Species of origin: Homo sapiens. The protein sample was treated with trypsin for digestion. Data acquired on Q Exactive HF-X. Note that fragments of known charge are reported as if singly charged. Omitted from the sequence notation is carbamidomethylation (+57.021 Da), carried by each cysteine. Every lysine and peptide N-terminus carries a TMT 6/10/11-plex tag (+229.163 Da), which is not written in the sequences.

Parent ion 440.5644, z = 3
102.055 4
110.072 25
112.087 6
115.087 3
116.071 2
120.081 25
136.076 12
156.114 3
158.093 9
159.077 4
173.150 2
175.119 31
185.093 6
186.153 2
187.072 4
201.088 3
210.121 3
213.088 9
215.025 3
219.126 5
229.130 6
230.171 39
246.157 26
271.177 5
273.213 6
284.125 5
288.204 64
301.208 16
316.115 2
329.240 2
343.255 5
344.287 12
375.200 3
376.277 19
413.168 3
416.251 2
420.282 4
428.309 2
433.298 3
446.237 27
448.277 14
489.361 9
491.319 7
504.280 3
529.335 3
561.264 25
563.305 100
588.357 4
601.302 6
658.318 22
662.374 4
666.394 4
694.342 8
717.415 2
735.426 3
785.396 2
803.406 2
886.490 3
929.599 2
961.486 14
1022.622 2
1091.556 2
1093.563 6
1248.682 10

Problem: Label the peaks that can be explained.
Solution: 102.06 [imm. E], 112.09 [imm. R-NH3], 120.08 [imm. F], 158.09 [y_1-NH3], 159.08 [int DA-CO], 175.12 [y_1], 185.09 [int PD-CO], 187.07 [int DA], 201.09 [int AE], 213.09 [int PD], 229.13 [y_2-NH3], 230.17 [cleaved tag], 246.16 [y_2], 273.21 [a_1], 284.13 [int PDA], 301.21 [b_1], 316.12 [int DAE], 375.20 [y_3], 413.17 [int PDAE], 420.28 [a_2], 446.24 [y_4], 448.28 [b_2], 561.26 [y_5], 563.31 [b_3], 658.32 [y_6], 662.37 [b_4]

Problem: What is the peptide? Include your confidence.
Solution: AFDVPDAEAR (prob. 0.99)